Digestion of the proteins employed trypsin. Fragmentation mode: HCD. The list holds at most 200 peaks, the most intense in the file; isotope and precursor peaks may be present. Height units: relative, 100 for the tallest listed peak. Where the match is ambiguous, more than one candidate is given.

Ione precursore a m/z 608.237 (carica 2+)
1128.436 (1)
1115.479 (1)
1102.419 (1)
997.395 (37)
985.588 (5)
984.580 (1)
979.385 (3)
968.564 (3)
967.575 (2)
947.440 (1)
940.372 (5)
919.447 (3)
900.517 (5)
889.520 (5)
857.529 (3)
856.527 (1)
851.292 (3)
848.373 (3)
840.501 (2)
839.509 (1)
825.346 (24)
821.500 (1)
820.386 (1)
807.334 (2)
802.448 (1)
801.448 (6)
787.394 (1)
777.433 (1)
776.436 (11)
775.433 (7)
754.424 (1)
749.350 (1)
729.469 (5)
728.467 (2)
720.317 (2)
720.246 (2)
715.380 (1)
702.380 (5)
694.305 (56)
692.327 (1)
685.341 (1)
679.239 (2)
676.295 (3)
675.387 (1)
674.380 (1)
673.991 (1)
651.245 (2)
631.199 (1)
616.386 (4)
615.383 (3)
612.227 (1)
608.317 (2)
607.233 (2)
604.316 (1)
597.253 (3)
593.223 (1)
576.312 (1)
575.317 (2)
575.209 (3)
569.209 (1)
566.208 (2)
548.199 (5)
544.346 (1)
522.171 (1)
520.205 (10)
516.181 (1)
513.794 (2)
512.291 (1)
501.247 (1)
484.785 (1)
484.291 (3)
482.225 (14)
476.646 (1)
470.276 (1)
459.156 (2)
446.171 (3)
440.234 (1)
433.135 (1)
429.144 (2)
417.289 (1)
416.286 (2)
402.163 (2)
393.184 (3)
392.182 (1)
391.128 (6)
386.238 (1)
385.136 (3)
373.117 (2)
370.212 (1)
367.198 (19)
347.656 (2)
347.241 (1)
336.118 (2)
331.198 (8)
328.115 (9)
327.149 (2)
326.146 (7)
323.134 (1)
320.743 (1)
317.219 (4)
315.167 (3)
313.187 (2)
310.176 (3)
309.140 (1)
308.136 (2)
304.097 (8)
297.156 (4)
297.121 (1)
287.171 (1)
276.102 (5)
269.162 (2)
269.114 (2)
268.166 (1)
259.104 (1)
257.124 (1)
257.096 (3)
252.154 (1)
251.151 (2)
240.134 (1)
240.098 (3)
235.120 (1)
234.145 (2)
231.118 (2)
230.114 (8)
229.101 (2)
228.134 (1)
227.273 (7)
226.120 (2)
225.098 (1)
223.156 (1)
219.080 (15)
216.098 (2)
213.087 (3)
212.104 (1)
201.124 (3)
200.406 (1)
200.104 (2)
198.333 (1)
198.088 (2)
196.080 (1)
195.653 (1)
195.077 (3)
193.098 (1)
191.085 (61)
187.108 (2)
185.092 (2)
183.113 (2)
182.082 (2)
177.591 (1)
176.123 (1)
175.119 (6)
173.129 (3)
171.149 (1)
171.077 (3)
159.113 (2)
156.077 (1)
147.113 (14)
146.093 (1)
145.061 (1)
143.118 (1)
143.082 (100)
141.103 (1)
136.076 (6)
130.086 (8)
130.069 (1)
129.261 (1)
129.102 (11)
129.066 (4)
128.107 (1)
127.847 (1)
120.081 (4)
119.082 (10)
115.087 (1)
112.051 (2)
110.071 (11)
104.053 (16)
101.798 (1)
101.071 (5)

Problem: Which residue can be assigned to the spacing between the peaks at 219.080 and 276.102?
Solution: It works out to 57.022, which fits glycine (G) (residue mass 57.021).

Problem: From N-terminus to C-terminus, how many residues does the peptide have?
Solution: The peptide has 11 residues.

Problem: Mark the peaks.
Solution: {"147.11": "y1 +K", "310.18": "y2 +Y", "367.20": "y3 +G", "482.23": "y4 +D", "597.25": "y5 +D", "694.31": "y6 +P", "347.66": "y6^2+", "825.35": "y7 +M", "940.37": "y8 +D", "997.40": "y9 +G", "1128.44": "y10 +M", "219.08": "b2 +SM", "276.10": "b3 +G", "391.13": "b4 +D", "522.17": "b5 +M", "129.10": "y1-H2O", "130.09": "y1-NH3", "676.30": "y6-H2O", "807.33": "y7-H2O", "979.39": "y9-H2O", "373.12": "b4-H2O", "191.09": "a2", "185.09": "internal PD-CO", "213.09": "internal PD", "229.10": "internal MP", "304.10": "internal MGD", "328.12": "internal PDD", "336.12": "internal DGY", "385.14": "internal PDDG", "459.16": "internal DMPD", "548.20": "internal PDDGY", "104.05": "imm. M", "136.08": "imm. Y"}

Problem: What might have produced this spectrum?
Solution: SMGDMPDDGYK (prob. 0.99)

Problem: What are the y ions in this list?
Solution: y1, y2, y3, y4, y5, y6, y7, y8, y9 and y10.